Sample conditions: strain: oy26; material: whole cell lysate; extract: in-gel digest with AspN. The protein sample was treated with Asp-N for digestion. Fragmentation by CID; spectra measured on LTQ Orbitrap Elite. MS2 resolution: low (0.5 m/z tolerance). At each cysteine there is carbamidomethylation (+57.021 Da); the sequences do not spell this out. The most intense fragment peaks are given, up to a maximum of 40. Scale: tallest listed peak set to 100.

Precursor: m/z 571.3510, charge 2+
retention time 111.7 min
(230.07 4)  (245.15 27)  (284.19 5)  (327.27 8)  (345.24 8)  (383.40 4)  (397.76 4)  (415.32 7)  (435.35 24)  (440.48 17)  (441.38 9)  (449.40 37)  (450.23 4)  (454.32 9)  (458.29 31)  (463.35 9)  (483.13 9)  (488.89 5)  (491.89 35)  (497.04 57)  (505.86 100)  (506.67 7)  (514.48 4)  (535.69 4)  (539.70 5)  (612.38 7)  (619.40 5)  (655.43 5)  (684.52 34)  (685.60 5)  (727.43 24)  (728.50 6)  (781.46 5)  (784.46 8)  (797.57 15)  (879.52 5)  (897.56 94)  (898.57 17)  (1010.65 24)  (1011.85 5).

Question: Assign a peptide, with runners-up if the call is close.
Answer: DTQLIRGLLL
Match probability: 99%

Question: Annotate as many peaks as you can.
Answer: 505.86 -> b9++ | 897.56 -> b8 | 449.40 -> b8++ | 684.52 -> y6 | 458.29 -> b4 | 245.15 -> y2 | 727.43 -> b6 | 1010.65 -> b9 | 898.57 -> b8 13C | 797.57 -> y7 | 463.35 -> y8++ | 327.27 -> b3-H2O | 345.24 -> b3 | 784.46 -> b7 | 415.32 -> y4 | 728.50 -> b6 13C | 879.52 -> b8-H2O | 685.60 -> y6 13C

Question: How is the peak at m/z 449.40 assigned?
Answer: Ion b8++ is the peak at m/z 449.40: the first 8 residues (DTQLIRGL), charge 2+.